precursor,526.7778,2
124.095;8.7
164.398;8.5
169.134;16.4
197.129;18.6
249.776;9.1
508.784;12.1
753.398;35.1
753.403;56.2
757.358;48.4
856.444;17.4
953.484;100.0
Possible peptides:
* VPVNDPQQR, fairly confident
Elemental formula: C44H73N15O15; Calculated monoisotopic mass: 1051.5411 Da; Mass error: -0.0 ppm; Share of listed intensity explained: 61%; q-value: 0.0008; Source protein: Uncharacterized protein LOC113494251 (LOC113494251, A0A7E5VJ41); Protein positions: 306-314; Taxon: Trichoplusia ni; Observed mass: 1051.541 Da; Residues the ladder does not order: N4-R9
Ion assignments: 953.48 y_8, 757.36 y_6, 197.13 b_2, 856.44 y_7, 169.13 a_2

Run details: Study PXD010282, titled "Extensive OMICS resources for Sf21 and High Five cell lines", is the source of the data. Species in the dataset: Spodoptera frugiperda and Trichoplusia ni. Recorded for this sample: strain: High Five; material: cells; extract: tryptic peptides, high pH reversed-phase prefractionated; method: MaxQuant Andromeda peak list, HCD FTMS. Proteolytic enzyme: trypsin. Note that fragments of known charge are reported as if singly charged.